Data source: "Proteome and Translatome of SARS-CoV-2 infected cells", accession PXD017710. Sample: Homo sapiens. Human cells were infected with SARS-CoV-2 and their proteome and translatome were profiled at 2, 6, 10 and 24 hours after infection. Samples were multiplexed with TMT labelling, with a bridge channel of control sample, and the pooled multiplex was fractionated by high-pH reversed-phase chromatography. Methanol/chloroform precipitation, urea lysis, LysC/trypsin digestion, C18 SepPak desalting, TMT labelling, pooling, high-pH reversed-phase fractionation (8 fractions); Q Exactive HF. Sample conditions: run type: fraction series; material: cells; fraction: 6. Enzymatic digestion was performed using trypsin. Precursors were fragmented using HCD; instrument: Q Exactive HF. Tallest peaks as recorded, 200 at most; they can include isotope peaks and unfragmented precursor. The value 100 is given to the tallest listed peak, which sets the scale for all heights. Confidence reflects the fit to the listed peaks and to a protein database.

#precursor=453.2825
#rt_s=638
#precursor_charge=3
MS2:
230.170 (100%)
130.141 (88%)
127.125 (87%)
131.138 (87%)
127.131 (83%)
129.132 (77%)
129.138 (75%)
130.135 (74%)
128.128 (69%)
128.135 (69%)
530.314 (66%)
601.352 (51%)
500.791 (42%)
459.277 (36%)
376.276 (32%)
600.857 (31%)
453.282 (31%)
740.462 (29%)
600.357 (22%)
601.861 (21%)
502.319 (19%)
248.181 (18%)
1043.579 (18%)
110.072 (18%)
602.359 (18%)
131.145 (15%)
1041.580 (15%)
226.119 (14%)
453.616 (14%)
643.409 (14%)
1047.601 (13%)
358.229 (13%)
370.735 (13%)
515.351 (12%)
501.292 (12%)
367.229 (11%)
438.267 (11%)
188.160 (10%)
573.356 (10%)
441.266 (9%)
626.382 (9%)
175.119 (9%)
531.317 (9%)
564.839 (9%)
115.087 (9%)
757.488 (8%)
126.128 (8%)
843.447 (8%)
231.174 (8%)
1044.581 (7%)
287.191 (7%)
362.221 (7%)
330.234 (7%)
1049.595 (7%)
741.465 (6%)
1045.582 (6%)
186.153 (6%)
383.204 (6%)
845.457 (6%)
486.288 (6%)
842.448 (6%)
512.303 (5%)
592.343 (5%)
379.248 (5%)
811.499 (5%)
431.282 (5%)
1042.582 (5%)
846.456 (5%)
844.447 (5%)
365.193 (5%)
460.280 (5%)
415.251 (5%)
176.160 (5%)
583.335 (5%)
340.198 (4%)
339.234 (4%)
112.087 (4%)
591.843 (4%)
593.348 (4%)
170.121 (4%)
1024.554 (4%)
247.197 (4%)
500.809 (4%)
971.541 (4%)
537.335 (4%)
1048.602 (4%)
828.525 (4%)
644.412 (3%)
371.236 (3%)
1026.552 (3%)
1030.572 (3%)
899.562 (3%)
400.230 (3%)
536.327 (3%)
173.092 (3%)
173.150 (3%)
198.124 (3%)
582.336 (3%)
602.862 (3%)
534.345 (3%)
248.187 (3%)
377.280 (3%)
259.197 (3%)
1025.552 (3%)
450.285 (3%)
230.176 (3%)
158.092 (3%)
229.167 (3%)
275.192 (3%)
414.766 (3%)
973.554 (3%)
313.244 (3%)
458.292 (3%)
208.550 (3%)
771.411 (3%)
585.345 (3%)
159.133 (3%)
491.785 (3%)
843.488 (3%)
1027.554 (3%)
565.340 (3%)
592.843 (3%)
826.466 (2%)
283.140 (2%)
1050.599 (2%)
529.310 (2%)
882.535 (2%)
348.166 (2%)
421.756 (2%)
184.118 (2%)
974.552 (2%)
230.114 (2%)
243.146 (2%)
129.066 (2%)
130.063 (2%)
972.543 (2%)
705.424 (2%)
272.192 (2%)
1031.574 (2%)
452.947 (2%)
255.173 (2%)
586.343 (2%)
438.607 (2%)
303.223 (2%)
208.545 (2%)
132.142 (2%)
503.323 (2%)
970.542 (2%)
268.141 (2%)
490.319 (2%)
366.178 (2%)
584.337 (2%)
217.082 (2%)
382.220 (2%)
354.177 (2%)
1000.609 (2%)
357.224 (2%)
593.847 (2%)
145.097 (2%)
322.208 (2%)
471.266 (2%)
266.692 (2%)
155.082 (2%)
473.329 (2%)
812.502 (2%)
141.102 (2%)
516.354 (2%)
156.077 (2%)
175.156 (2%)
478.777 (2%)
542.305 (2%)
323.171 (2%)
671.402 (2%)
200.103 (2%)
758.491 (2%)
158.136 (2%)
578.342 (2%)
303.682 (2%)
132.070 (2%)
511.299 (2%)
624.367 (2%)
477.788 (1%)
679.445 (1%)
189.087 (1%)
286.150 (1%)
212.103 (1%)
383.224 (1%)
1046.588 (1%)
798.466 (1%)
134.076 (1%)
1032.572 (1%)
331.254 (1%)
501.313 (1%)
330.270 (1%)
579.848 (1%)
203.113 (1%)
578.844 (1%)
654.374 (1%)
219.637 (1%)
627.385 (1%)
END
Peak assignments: immonium R-NH3 = 112.087; tag reporter = 126.128; tag reporter = 127.125; tag reporter = 127.131; tag reporter = 128.128; tag reporter = 128.135; tag reporter = 129.132; tag reporter = 129.138; tag reporter = 130.135; tag reporter = 130.141; tag reporter = 131.138; tag reporter = 131.145; tag reporter+i = 132.142; cleaved tag = 230.170; cleaved tag+i = 231.174; a1 = 259.197; y2²⁺ = 266.692; b1 = 287.191; y3-NH3²⁺ = 322.208; a2 = 330.234; b2 = 358.229; y4-NH3²⁺ = 370.735; y4-NH3²⁺+i = 371.236; y1 = 376.276; y1+i = 377.280; y4²⁺ = 379.248; internal PQR = 382.220; y5²⁺ = 414.766; a3 = 431.282; b3-H2O = 441.266; y6²⁺ = 450.285; parent³⁺ = 453.282; parent³⁺+i = 453.616; b3 = 459.277; b3+i = 460.280; b8²⁺ = 491.785; y7²⁺ = 500.809; y7²⁺+i = 501.313; a4 = 502.319; a4+i = 503.323; b4-H2O = 512.303; y2-NH3 = 515.351; y2-NH3+i = 516.354; b4 = 530.314; b4+i = 531.317; y8²⁺ = 536.327; a5 = 573.356; b5-H2O = 583.335; b5-H2O+i = 584.337; b5 = 601.352; b5+i = 602.359; y3-NH3 = 643.409; y3-NH3+i = 644.412; y4-NH3 = 740.462; y4-NH3+i = 741.465; y4 = 757.488; y4+i = 758.491; a7 = 798.466; y5-NH3 = 811.499; y5-NH3+i = 812.502; b7 = 826.466; y5 = 828.525; y6-NH3 = 882.535; y6 = 899.562; y7 = 1000.609
Putative peptide: [TMT6plex]-GATAAPQRK[TMT6plex]
Reliability: very high, 99%
Modifications: a TMT 6/10/11-plex tag on the N-terminus and a TMT 6/10/11-plex tag on K9
Molecular formula: C53[13C]8H106N16[15N]2O16
Monoisotopic mass: 1356.8243 Da
Mass error: +1.0 ppm
Bond coverage: 7 of 8
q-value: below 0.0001
Protein match: WW domain-binding protein 11 (WBP11, Q9Y2W2)
Residues: 591-599
Order taken from the database: P6-Q7